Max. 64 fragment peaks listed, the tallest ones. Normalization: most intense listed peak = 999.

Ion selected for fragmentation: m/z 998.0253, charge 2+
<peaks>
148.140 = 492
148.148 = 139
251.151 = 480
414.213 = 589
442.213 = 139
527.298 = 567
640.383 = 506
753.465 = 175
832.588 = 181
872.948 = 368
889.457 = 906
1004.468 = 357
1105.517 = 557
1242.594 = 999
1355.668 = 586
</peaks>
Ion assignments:
mz,ion
251.151,b2
414.213,b3
527.298,b4
640.383,b5
753.465,b6
872.948,y15++
889.457,y8
1004.468,y9
1105.517,y10
1242.594,y11
1355.668,y12
Peptide call: LHYLLLHTDGPLASSW(+15.99)R - 55%; else LHYLLLHTDGP(+15.99)LASSWR - 15%; else anything else - 30%
Too few site-determining ions to place the modification firmly.

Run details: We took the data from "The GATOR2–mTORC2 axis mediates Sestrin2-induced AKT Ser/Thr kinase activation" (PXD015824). The sample was prepared from Homo sapiens. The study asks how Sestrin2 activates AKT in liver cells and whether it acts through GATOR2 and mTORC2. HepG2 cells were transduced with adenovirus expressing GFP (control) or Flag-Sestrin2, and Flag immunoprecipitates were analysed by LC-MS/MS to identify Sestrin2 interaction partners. Sample conditions: strain: HepG2; material: cell lysate; extract: anti-Flag pull-down; time: 24 h after adenovirus. Cleavage enzyme: trypsin. Instrument used: Orbitrap Fusion. Fragmentation used: HCD.